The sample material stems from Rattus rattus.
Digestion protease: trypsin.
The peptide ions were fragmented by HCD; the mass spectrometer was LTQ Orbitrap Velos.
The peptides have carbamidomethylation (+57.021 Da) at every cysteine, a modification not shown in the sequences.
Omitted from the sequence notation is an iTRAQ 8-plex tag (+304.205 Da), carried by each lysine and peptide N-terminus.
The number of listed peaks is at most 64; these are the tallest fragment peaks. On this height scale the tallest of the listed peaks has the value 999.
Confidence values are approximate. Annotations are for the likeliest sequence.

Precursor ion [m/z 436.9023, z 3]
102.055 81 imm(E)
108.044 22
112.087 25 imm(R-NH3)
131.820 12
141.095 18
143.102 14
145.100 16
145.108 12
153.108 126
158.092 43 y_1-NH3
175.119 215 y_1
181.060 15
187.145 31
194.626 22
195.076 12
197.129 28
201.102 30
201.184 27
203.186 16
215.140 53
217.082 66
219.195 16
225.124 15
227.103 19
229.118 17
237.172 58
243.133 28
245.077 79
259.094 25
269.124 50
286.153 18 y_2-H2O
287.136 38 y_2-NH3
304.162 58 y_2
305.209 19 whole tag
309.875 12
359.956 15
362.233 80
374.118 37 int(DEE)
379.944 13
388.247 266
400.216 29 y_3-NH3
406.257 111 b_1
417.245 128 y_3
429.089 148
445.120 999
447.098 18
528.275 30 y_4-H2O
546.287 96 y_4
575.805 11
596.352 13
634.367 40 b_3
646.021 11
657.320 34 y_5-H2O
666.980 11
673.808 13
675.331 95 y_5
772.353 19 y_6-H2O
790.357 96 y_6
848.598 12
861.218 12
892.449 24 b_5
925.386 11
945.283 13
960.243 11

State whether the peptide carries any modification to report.
The answer is no.

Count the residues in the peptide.
The peptide has 8 residues.

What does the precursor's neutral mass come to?
It comes to 1307.685 Da, via (m/z − 1.00728) × 3.

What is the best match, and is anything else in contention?
  TIDEELER, probability 0.99

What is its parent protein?
Thioredoxin-related transmembrane protein 2 (Tmx2, Q5XIK2, Rattus norvegicus), residues 145 to 152.

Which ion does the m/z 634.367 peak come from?
m/z 634.367, ion b_3, the first 3 residues (TID), charge 1+.

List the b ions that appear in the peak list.
b1, b3 and b5.